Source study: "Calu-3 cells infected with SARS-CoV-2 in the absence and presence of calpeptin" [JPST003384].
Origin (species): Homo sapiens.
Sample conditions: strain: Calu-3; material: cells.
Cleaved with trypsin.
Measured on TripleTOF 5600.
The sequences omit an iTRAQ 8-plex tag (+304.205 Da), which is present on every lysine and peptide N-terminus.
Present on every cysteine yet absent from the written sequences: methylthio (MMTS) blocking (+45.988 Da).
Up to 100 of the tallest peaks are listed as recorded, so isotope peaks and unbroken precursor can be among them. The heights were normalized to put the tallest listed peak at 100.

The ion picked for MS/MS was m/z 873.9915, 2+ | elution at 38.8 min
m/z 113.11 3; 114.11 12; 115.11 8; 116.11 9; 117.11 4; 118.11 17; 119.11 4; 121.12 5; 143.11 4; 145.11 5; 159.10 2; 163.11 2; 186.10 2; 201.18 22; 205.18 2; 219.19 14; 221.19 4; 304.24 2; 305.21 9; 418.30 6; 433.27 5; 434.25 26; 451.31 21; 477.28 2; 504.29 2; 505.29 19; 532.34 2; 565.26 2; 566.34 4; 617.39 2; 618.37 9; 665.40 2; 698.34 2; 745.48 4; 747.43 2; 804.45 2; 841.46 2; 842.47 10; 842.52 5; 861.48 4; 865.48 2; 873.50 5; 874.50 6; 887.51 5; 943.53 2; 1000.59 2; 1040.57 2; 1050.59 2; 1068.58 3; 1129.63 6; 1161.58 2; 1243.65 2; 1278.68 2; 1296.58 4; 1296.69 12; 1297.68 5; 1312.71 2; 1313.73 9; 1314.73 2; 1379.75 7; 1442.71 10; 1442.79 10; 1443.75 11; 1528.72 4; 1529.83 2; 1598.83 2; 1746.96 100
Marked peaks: 451.31 y1, 566.34 y2, 943.53 y5, 1313.73 y9, 434.25 b1, 505.29 b2, 618.37 b3, 747.43 b4, 804.45 b5, 1296.69 y9-NH3, 865.48 precursor-NH3^2, 1746.96 precursor, 305.21 whole tag, 113.11 tag reporter, 114.11 tag reporter, 115.11 tag reporter, 116.11 tag reporter, 117.11 tag reporter, 118.11 tag reporter, 119.11 tag reporter, 121.12 tag reporter, 1314.73 y9 isotope
Proposed peptides:
- EAIEGTYIDK 0.99
Theoretical neutral mass: 1745.9661 Da
Error: +1.3 ppm
Cleavages seen: 7 of 9
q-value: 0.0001
Protein's organism: Homo sapiens
Order not fixed by the main ion series: T6-I8